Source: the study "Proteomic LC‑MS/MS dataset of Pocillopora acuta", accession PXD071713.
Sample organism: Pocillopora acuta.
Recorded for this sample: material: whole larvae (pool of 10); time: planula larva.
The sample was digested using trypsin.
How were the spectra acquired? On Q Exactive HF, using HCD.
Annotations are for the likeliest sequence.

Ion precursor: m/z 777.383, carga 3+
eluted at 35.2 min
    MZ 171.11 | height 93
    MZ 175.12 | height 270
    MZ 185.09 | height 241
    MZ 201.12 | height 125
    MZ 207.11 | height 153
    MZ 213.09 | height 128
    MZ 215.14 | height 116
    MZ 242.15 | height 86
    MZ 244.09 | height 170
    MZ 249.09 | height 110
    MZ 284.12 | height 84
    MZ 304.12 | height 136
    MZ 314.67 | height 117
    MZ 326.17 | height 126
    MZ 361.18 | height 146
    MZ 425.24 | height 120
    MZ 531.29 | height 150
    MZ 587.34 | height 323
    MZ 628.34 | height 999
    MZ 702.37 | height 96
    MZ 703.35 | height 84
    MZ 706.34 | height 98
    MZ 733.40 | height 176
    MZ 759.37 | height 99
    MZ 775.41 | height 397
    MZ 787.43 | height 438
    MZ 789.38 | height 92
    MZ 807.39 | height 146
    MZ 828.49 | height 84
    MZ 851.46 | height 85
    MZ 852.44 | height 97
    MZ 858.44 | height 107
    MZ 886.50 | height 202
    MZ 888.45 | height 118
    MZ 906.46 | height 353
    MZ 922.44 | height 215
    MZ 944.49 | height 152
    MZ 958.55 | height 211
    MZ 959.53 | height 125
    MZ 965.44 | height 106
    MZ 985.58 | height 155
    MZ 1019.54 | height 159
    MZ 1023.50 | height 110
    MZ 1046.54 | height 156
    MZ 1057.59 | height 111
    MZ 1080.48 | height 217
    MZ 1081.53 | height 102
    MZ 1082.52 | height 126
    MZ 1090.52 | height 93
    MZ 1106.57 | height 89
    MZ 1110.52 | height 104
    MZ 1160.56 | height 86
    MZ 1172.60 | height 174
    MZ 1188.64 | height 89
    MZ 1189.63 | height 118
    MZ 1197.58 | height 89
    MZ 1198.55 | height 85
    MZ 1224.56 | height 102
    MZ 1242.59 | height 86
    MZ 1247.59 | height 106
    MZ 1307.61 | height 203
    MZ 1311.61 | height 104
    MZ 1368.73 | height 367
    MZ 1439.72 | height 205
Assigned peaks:
* 175.12 = y1 +R
* 361.18 = y3 +AD
* 531.29 = y5 +GI
* 628.34 = y6 +P
* 314.67 = y6 2+
* 775.41 = y7 +F
* 922.44 = y8 +M(+15.99)
* 1023.50 = y9 +T
* 1110.52 = y10 +S
* 1224.56 = y12 +GG
* 1311.61 = y13 +S
* 706.34 = b6
* 807.39 = b7 +T
* 906.46 = b8 +V
* 1019.54 = b9 +L
* 1106.57 = b10 +S
* 858.44 = y8-CH4SO
* 1160.56 = y12-CH4SO
* 789.38 = b7-H2O
* 888.45 = b8-H2O
* 242.15 = internal GIA
Peptide call: KDLYAN(+0.98)TVLSGGSTM(+15.99)FPGIADR
Assignment confidence: very likely
Molecular formula: C101H160N26O35S | Cleavages seen: 13 of 21 | Neutral mass: 2329.127 Da | Order not fixed by the main ion series: K1-N6, G18-I19, A20-D21